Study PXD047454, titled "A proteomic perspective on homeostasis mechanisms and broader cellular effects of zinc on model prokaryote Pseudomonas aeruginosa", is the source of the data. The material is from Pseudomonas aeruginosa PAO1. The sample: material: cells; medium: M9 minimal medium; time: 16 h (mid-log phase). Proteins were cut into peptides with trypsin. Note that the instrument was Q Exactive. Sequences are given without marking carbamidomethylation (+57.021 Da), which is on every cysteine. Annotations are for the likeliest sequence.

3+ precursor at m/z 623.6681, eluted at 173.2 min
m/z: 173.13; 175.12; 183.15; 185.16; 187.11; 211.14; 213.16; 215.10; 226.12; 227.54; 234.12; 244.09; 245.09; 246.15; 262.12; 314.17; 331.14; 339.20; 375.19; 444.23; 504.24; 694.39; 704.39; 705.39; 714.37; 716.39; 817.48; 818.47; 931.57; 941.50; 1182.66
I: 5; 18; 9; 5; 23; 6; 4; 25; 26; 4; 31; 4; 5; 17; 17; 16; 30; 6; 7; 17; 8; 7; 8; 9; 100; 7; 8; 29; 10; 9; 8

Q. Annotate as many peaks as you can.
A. y1+ +R 175.12, y2+ +A 246.15, y3+ +E 375.19, y4+ +E 504.24, y6+ +PI 714.37, y8+ +NL 941.50, y10+ +LQ 1182.66, y12++ +PQ 704.39, b2+ +NF 262.12, b2-NH3+ 245.09, b3-H2O+ 331.14, b4-H2O+ 444.23, a2+ 234.12, int(LP-CO) 183.15, int(LP) 211.14, int(PQ) 226.12, int(LPQ) 339.20, int(PQLQNL) 694.39

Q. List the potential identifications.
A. NFSLPQLQNLPIEEAR
ID confidence: 99%
Other contenders: none in contention